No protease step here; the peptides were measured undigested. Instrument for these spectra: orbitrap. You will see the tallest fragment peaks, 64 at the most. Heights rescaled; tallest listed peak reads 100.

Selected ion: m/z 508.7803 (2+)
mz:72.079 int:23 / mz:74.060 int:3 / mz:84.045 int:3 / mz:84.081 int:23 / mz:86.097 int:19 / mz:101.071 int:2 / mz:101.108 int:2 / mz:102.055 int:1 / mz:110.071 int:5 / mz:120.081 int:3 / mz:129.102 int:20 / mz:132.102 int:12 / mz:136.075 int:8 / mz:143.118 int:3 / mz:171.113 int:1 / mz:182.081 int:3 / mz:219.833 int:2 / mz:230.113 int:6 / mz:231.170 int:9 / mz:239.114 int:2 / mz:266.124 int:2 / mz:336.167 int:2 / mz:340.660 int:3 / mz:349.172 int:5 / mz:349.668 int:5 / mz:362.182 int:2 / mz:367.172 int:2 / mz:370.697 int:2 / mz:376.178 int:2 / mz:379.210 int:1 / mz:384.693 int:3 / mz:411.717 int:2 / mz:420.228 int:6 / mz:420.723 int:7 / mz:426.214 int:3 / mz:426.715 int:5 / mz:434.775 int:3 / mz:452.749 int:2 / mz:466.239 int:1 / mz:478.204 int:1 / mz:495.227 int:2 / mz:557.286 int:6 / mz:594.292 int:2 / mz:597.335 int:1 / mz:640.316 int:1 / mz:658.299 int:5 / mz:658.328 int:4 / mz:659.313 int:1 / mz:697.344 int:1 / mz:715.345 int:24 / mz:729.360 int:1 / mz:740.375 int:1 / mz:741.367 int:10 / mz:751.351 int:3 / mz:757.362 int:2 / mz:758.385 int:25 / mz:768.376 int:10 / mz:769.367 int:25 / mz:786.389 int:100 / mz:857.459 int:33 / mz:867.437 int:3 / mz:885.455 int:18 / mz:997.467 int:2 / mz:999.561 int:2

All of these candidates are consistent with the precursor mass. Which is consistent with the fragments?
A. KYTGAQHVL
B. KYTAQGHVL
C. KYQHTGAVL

KYQHTGAVL (C). The counts of b and y ions that match are 4 for A, 4 for B and 9 for C.

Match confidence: confident
Peak assignments:
132.102 → y1
231.170 → y2
597.335 → y6
420.228 → b3
557.286 → b4
658.328 → b5
715.345 → b6
786.389 → b7
885.455 → b8
640.316 → b5-H2O
697.344 → b6-H2O
349.172 → b6-H2O²⁺
349.668 → b6-NH3²⁺
768.376 → b7-H2O
769.367 → b7-NH3
384.693 → b7-H2O²⁺
867.437 → b8-H2O
101.108 → a1
857.459 → a8
143.118 → internal AV-CO
171.113 → internal AV
230.113 → internal TGA
239.114 → internal HT
266.124 → internal QH
367.172 → internal QHT
72.079 → immonium V
74.060 → immonium T
84.045 → immonium Q-NH3
84.081 → immonium K-NH3
86.097 → immonium L/I
101.071 → immonium Q
110.071 → immonium H
136.075 → immonium Y